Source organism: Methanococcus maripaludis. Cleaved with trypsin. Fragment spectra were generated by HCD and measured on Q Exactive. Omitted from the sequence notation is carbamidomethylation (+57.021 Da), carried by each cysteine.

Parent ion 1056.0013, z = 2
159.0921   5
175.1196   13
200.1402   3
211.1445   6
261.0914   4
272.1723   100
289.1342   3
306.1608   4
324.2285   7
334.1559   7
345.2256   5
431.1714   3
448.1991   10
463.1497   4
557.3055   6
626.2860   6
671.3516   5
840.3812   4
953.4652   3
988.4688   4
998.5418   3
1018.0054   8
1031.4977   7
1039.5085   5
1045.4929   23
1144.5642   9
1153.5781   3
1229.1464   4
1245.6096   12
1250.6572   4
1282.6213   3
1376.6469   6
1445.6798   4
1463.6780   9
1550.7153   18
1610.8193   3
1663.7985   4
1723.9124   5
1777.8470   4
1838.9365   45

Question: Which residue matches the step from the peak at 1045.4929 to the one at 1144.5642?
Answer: They sit 99.0713 apart, and that matches valine (V) (residue mass 99.0684).

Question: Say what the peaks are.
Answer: 175.1196 [y1], 345.2256 [y3], 557.3055 [y5], 671.3516 [y6], 988.4688 [y9], 1045.4929 [y10], 1144.5642 [y11], 1245.6096 [y12], 1376.6469 [y13], 1463.6780 [y14], 1550.7153 [y15], 1663.7985 [y16], 1777.8470 [y17], 334.1559 [b2], 448.1991 [b3], 1445.6798 [y14-H2O], 431.1714 [b3-NH3], 306.1608 [a2], 159.0921 [imm. W]

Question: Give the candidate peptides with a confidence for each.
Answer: WFNISSMTVGSTENPDVAR
How sure: 99%

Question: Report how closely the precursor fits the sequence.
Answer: Calculated m/z: 1055.9968; error: +4.3 ppm.

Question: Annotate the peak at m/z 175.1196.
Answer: The peak at m/z 175.1196 is assigned to y1, which represents the last residue (R), charge 1+.

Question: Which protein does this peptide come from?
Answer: Acetolactate synthase small subunit (ilvH, A0A2L1CA46), residues 32 to 50 (not unique: other genes encoding it, 3).

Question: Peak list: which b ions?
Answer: b2 and b3.